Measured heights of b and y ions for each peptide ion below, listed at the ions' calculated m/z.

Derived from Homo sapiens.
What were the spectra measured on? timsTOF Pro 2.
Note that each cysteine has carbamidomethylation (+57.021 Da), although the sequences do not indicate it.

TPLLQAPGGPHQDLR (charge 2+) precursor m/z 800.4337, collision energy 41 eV
312.192;585 = b3
425.276;585 = b4
531.289;301 = y4
553.334;440 = b5
624.372;553 = b6
668.347;231 = y5
721.424;999 = b7
765.400;188 = y6
822.422;134 = y7
879.443;494 = y8
976.496;703 = y9
1047.533;532 = y10
1175.592;54 = y11

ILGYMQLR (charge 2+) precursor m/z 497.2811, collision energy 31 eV
416.262;420 = y3
547.302;260 = y4
710.365;385 = y5
767.387;410 = y6
880.471;999 = y7

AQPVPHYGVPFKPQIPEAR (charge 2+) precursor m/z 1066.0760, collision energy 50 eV
396.224;879 = b4
472.251;403 = y4
793.399;999 = b7
810.447;738 = y7
850.421;306 = b8
938.542;507 = y8
949.489;373 = b9
1182.663;440 = y10
1338.753;336 = y12

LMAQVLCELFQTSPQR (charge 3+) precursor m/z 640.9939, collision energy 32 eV
245.132;802 = b2
487.262;839 = y4
543.296;715 = b5
588.310;693 = y5
716.369;335 = y6
816.411;481 = b7
863.437;700 = y7
945.453;999 = b8
1058.537;328 = b9

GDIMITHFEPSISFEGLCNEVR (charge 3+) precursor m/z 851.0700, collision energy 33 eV
274.187;256 = y2
286.140;134 = b3
403.230;20 = y3
417.180;207 = b4
424.208;260 = y7++
488.729;165 = y8++
517.273;123 = y4
522.745;230 = b9++
530.264;188 = b5
562.264;456 = y9++
571.271;185 = b10++
605.780;335 = y10++
614.787;313 = b11++
631.312;218 = b6
662.322;655 = y11++
671.329;77 = b12++
677.304;644 = y5
705.838;562 = y12++
714.845;468 = b13++
754.364;168 = y13++
768.371;251 = b7
788.379;194 = b14++
790.388;245 = y6
847.409;999 = y7
852.901;209 = b15++
881.411;247 = b16++
915.439;20 = b8
937.953;148 = b17++
960.949;128 = y16++
976.452;412 = y8
1011.473;357 = y17++
1017.969;388 = b18++
1044.482;481 = b9
1068.015;102 = y18++
1123.520;126 = y9
1133.535;166 = y19++
1139.511;284 = b20++
1141.535;115 = b10
1189.046;152 = b21++
1210.552;77 = y10
1228.567;188 = b11
1323.636;176 = y11
1341.651;179 = b12
1410.668;123 = y12